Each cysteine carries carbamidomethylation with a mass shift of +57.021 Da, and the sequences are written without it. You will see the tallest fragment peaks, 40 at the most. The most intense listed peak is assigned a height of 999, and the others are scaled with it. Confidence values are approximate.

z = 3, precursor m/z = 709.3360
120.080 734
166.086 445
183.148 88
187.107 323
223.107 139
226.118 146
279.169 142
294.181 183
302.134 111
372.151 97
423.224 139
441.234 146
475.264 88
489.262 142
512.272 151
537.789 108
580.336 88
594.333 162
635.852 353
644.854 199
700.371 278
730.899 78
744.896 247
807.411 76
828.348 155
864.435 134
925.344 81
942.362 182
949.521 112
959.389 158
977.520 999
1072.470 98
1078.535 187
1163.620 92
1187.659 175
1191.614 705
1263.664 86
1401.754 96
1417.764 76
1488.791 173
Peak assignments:
mz,ion
120.080,immonium F
166.086,y1
223.107,y2
372.151,b3
828.348,b7
942.362,b8-NH3
959.389,b8
1072.470,b9
What it could be:
1. NQELNNDMIVSTVMSNLGF (good)
Matched intensity: 25%; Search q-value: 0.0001; Source protein: Phosphoglucosamine mutase (glmM, P65704); Location: 274-292; Taxon: Staphylococcus aureus; Order not fixed by the main ion series: N1-E3, L4-D7, V10-L17

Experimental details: Sample: Staphylococcus aureus. Cleavage enzyme: trypsin. Tandem mass spectra were obtained on Orbitrap Fusion Lumos.